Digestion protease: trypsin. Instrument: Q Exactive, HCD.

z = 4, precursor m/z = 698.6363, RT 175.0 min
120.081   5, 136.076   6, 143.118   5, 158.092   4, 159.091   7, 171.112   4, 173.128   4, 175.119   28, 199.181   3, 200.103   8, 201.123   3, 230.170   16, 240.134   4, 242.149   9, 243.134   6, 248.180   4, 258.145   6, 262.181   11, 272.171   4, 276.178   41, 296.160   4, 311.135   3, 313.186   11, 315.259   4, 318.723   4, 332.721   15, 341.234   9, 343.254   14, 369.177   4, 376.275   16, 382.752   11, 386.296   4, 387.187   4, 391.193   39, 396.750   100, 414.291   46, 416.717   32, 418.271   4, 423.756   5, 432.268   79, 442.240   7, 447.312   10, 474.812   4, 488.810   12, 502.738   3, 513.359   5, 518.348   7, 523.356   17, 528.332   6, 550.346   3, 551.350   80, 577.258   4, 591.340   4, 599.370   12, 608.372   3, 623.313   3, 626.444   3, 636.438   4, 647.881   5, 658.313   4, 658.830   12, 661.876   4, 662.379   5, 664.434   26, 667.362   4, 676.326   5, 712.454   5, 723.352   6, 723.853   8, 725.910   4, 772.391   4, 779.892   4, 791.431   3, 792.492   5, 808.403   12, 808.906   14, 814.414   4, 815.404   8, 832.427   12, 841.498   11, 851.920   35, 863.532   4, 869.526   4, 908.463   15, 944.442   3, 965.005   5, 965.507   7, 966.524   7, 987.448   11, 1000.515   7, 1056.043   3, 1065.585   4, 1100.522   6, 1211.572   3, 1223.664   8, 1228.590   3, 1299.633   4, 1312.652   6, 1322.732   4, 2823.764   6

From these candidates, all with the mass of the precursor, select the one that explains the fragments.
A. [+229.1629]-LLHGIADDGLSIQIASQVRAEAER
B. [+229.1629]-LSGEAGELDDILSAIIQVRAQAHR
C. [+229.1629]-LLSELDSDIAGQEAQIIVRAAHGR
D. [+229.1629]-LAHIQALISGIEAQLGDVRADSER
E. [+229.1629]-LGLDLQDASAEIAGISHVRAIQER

The answer is D, [+229.1629]-LAHIQALISGIEAQLGDVRADSER. Ion types: b and y; matched: 2 for A, 2 for B, 3 for C, 26 for D and 4 for E.

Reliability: confident, 99%
Fragment assignments: 175.119 y1, 391.193 y3, 577.258 y5, 832.427 y7, 416.717 y7²⁺, 502.738 y9²⁺, 623.313 y11²⁺, 658.830 y12²⁺, 723.352 y13²⁺, 779.892 y14²⁺, 808.403 y15²⁺, 851.920 y16²⁺, 908.463 y17²⁺, 965.005 y18²⁺, 1000.515 y19²⁺, 343.254 b1, 414.291 b2, 551.350 b3, 276.178 b3²⁺, 664.434 b4, 332.721 b4²⁺, 792.492 b5, 396.750 b5²⁺, 863.532 b6, 432.268 b6²⁺, 488.810 b7²⁺, 158.092 y1-NH3, 814.414 y7-H2O, 815.404 y7-NH3, 987.448 y9-NH3, 1100.522 y10-NH3, 1228.590 y11-NH3, 1299.633 y12-NH3, 1056.043 y20-NH3²⁺, 423.756 b6-NH3²⁺, 608.372 b10-H2O²⁺, 315.259 a1, 386.296 a2, 523.356 a3, 636.438 a4, 143.118 int GI-CO, 171.112 int GI, 173.128 int IS-CO, 200.103 int QA, 201.123 int IS, 240.134 int ISG-H2O, 242.149 int IQ, 243.134 int IE, 258.145 int ISG, 313.186 int IQA, 387.187 int SGIE, 442.240 int DVRA, 230.170 cleaved tag, 723.853 y13²⁺ iso1, 808.906 y15²⁺ iso1, 965.507 y18²⁺ iso1